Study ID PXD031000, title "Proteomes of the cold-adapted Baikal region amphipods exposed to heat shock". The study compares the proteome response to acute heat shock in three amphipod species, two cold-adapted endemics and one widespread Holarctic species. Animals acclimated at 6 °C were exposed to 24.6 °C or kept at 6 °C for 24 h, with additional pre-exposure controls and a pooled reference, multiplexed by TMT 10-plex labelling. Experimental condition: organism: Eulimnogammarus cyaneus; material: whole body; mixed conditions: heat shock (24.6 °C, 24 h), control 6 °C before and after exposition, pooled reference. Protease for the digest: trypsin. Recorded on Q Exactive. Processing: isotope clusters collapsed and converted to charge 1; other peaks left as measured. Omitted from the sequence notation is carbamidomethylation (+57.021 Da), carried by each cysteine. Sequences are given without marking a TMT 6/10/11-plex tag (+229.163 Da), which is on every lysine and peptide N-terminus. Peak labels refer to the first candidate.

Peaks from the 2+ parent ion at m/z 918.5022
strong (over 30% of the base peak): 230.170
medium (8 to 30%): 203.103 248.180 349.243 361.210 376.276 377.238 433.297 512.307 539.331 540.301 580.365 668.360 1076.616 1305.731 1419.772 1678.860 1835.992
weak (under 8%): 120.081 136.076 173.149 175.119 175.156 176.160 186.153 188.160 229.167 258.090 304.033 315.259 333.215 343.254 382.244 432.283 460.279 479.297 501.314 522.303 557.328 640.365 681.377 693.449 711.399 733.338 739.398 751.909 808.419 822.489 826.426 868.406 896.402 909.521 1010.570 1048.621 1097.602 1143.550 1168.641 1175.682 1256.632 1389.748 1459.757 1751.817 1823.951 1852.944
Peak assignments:
- 376.276: y1
- 433.297: y2
- 580.365: y3
- 693.449: y4
- 822.489: y5
- 909.521: y6
- 1010.570: y7
- 1097.602: y8
- 1168.641: y9
- 1459.757: y11
- 377.238: b1
- 540.301: b2
- 668.360: b3
- 739.398: b4
- 826.426: b5
- 1143.550: b8
- 1256.632: b9
- 808.419: b5-H2O
- 349.243: a1
- 512.307: a2
- 640.365: a3
- 711.399: a4
- 1835.992: prec
- 120.081: Imm-F
- 136.076: Imm-Y
- 230.170: intact tag
Likeliest peptide: FYQASTSELFGK (99%)
Theoretical neutral mass: 1834.9871 Da | Error: +1.5 ppm | Explained intensity: 60% | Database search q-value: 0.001 | Measured neutral mass: 1834.990 Da